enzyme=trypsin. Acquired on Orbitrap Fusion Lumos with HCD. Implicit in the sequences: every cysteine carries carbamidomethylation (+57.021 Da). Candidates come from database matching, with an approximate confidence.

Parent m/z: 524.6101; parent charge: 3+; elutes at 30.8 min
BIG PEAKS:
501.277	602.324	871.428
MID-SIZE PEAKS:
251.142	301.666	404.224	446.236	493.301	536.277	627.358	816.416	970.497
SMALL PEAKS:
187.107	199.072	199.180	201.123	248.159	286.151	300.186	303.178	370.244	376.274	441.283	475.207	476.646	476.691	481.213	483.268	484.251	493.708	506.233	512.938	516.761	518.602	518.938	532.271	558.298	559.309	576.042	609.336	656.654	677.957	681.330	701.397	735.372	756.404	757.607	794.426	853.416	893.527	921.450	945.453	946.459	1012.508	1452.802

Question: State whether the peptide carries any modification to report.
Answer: The answer is no.

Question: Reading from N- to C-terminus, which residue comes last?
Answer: That is arginine (R).

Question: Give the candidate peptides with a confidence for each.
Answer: KIQAWEDVTPTQR
Certainty: 0.99

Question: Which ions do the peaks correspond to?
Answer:
int VT: 201.12
y4 2+: 251.14
y2-NH3: 286.15
y5 2+: 301.67
y2: 303.18
b3: 370.24
y3: 404.22
b4: 441.28
y4-H2O: 483.27
y4-NH3: 484.25
y4: 501.28
precursor-H2O 3+: 518.60
precursor-NH3 3+: 518.94
b9 2+: 536.28
y5: 602.32
b5: 627.36
y6: 701.40
b6: 756.40
y7: 816.42
b7-H2O: 853.42
b7: 871.43
y8: 945.45
y8 iso1: 946.46
b8: 970.50

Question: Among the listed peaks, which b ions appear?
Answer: b3, b4, b5, b6, b7, b8 and b9.

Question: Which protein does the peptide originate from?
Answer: SNAP receptor-like protein (CTHT_0015850, G0S236, Chaetomium thermophilum), residues 90 to 102.